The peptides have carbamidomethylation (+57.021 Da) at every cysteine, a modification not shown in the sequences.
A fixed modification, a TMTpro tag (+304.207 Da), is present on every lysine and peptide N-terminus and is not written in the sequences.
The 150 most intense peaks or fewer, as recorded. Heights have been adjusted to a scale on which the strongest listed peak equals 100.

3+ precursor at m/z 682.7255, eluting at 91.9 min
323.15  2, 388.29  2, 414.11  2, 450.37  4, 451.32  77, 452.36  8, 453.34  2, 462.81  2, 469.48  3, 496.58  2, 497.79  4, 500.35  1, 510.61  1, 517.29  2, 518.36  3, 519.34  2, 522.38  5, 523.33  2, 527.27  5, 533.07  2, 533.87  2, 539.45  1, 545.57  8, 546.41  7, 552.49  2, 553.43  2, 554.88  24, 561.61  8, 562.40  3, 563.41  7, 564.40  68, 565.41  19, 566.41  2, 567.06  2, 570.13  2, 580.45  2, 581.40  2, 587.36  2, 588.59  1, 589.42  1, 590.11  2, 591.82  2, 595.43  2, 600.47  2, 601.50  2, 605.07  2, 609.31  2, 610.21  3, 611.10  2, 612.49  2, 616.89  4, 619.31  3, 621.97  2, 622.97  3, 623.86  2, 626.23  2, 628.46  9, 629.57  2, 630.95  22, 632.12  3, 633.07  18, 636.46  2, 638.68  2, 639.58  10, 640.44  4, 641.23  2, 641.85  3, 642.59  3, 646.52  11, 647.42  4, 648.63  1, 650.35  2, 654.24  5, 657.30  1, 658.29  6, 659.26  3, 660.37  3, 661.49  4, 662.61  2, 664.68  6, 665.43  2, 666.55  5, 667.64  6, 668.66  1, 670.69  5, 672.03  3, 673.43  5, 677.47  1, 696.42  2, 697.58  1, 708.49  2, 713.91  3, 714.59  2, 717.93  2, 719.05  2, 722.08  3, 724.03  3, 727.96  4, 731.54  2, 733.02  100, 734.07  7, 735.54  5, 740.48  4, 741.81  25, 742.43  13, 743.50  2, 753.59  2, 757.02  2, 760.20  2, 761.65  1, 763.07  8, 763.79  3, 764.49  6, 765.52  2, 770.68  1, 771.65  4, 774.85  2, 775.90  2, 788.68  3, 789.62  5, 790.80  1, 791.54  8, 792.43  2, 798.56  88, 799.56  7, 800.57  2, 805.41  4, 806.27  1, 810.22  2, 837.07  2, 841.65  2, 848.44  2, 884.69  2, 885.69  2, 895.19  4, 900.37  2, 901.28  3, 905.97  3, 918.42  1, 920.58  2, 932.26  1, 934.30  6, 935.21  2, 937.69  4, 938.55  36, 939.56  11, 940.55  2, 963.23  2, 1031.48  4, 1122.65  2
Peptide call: FLPEFPSCSLLK
Posterior probability: 0.99
Competing matches: nothing close
Modifications: only the fixed ones
Formula: C84[13C]14H154N16[15N]4O24S
Monoisotopic mass: 2045.1517 Da
Matched intensity: 43%
Cleavages seen: 6 of 11
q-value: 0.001
Source protein: Leucine-rich repeat-containing protein 40 (LRRC40, Q9H9A6)
Protein positions: 257-268
Species: Homo sapiens
Precursor neutral mass: 2045.155 Da
Order not fixed by the main ion series: F1-E4, P6-S7, S9-L10
Fragment ions: 451.32 = y(1), 554.88 = y(7)++, 561.61 = b(7)++, 564.40 = y(2), 628.46 = y(8)++, 633.07 = b(8)-H2O++, 733.02 = b(10)-H2O++, 741.81 = b(10)++ or y(10)++, 764.49 = y(4), 765.52 = y(4) 13C, 791.54 = b(4), 792.43 = b(4) 13C, 938.55 = b(5), 939.56 = b(5) 13C

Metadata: The biological material was derived from Homo sapiens. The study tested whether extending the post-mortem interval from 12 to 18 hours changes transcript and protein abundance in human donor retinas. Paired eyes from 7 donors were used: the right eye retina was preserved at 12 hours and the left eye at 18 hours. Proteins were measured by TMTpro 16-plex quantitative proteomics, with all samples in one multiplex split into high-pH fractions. Conditions of this sample: material: retina (macular punch inferior to fovea); mixed in multiplex: post-mortem interval 12 h and 18 h, 7 donors; fraction: high pH fraction 34% acetonitrile. The sample was digested using trypsin. Note that the data were acquired on Orbitrap Eclipse with CID fragmentation. Low-resolution MS/MS; allow 0.5 m/z on fragment masses.